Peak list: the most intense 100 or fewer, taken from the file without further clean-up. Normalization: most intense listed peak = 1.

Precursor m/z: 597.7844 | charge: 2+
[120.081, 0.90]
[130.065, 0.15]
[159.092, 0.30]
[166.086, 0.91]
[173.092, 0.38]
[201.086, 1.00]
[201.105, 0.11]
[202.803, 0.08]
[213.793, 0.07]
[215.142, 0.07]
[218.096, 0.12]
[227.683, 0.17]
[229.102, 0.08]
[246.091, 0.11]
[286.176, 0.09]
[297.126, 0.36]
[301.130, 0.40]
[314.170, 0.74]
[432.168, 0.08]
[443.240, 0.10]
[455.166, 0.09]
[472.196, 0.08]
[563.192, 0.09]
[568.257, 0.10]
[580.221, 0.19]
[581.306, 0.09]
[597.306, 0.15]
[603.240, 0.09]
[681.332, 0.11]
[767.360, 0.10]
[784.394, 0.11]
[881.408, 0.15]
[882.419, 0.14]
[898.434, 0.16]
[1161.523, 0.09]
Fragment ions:
166.09  y1
297.13  y2
201.09  b2
314.17  b3
784.39  b7
898.43  b8
580.22  y4-NH3
173.09  a2
286.18  a3
218.10  internal NM-CO
246.09  internal NM
301.13  internal NW
432.17  internal WNM
472.20  internal GNWN
120.08  F immonium
159.09  W immonium
Candidates, best first:
- AEILGNWNMF (99%)
Share of listed intensity explained: 74%; Organism: Homo sapiens

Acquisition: Origin (species): Homo sapiens. Sample details: material: colon biopsy tissue; clinical group: severe ulcerative colitis; treatment: none (no infliximab history). The protease here was trypsin. The mass spectrometer used was Orbitrap Exploris 480, with HCD as the fragmentation method.